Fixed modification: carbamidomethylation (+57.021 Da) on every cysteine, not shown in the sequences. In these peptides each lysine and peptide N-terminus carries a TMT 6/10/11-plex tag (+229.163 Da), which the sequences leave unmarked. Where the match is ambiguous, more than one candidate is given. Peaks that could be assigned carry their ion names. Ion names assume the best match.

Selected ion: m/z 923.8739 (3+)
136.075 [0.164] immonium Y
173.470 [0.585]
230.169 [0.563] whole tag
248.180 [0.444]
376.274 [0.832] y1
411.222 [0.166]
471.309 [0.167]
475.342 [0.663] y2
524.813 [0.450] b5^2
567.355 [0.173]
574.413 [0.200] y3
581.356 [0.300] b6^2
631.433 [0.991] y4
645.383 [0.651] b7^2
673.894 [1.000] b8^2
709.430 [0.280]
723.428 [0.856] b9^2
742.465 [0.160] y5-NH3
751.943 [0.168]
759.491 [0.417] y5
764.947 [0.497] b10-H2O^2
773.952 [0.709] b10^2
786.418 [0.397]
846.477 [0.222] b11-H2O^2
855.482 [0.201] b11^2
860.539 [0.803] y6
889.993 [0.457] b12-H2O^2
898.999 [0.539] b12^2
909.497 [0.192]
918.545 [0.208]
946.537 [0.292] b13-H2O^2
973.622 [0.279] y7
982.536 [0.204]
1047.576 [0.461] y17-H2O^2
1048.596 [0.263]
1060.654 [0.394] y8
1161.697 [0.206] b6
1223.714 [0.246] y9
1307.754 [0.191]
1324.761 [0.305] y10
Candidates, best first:
- AKEFNIQGVTYSLTQGVVK (very strong, 99%)
Modifications: only the fixed ones
Chemical formula: C118[13C]12H212N27[15N]3O35
Precursor mass error: -1.7 ppm
Explained intensity: 79%
Cleavages seen: 14 of 18
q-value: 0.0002
Organism: Chaetomium thermophilum
Precursor neutral mass: 2768.600 Da

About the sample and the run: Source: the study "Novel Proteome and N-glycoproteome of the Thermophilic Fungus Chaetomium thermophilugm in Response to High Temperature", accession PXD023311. Taxonomy: Thermochaetoides thermophila. The sample: strain: CGMCC 3.17990; material: mycelium; medium: CCM medium; time: 3 days growth; temperature: 30, 50 and 55 °C mixed in one TMT set; fraction: 10. Peptides were produced with trypsin as the protease. The instrument in this experiment was Q Exactive Plus; ions were fragmented by HCD.